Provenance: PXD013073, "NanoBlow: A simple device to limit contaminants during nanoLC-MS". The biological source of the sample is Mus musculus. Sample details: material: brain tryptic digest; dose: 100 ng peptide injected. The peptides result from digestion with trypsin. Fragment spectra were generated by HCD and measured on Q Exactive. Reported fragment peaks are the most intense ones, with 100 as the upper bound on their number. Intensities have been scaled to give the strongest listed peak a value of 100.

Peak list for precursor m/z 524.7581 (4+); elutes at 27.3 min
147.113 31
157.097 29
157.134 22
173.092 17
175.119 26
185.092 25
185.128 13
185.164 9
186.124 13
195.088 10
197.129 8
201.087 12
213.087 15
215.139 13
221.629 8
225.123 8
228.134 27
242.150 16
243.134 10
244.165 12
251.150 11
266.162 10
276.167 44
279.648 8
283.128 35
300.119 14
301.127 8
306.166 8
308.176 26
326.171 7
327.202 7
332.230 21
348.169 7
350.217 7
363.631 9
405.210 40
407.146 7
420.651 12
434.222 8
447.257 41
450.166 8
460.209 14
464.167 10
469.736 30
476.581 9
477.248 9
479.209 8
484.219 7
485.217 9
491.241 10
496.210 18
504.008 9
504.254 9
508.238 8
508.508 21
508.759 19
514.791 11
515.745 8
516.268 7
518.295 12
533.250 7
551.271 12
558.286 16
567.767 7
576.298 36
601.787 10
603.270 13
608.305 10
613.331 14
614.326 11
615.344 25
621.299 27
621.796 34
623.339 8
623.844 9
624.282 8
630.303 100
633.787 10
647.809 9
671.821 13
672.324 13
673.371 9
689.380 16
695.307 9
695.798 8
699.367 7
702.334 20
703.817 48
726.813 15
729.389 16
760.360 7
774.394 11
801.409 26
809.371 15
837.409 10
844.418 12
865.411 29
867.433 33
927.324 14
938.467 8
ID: RGQTC[Carbamidomethyl]VVHYTGM[Oxidation]LEDGKK at M+1
Estimated confidence: 0.90
Other candidates: -
Molecular formula: C87H143N27O29S2; Calculated mass: 2093.9986 Da; Observed mass: 2095.003 Da (M+1 peak); Stretches of unproven order: R1-C5, G16-K17
Assignments: b11 2+ (630.303) | b12 2+ (703.817) | y4 (447.257) | y5 (576.298) | b11-NH3 2+ (621.796) | y1 (147.113) | b8 2+ (469.736) | b11-H2O 2+ (621.299) | b7 (801.409) | y3 (332.230) | p-CH4SO 4+ (508.508) | b6 (702.334) | p-CH4SO 4+ isotope (508.759) | y6 (689.380) | y5-H2O (558.286) | b5 (603.270) | b9 2+ (551.271) | b10 2+ (601.787) | b12-NH3 2+ (695.307) | y11 2+ (647.809) | y5-H2O 2+ (279.648) | b8 (938.467) | b13 2+ (760.360)